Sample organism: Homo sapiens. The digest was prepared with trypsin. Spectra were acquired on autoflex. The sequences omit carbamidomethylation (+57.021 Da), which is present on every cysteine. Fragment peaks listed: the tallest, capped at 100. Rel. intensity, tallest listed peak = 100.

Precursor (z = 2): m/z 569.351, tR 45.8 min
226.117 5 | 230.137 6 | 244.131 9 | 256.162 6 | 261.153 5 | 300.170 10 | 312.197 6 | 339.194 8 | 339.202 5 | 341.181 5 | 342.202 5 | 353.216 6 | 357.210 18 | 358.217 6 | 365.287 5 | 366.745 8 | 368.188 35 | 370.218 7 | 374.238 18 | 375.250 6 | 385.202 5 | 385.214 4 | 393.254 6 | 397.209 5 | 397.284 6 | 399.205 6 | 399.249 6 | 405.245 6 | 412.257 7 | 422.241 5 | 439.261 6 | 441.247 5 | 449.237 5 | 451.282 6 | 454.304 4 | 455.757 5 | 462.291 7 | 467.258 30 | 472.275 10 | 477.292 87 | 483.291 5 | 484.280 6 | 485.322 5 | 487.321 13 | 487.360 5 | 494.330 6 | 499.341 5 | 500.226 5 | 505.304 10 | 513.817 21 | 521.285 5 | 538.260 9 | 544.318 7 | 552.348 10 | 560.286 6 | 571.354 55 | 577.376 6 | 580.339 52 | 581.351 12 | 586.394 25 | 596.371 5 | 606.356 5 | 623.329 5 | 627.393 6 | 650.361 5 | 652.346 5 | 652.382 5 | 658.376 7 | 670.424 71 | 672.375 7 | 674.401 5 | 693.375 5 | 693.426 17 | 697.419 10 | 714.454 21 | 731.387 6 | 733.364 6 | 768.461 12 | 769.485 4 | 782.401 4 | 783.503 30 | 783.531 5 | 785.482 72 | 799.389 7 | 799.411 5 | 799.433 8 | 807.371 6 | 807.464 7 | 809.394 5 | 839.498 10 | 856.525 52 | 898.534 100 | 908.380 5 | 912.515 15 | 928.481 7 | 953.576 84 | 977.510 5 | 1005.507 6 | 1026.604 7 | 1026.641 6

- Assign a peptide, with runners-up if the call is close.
  1. AIPAAQVILNK, probability 99%

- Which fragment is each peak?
  y2-NH3 244.131
y2 261.153
b4 353.216
y3-NH3 357.210
y3 374.238
y7++ 393.254
int. AQVI 412.257
int. QVIL 454.304
int. PAAQV 467.258
y9++ 477.292
y4 487.321
y5 586.394
y6-NH3 697.419
y6 714.454
y7-NH3 768.461
y7 785.482
y8-NH3 839.498
y8 856.525
y9 953.576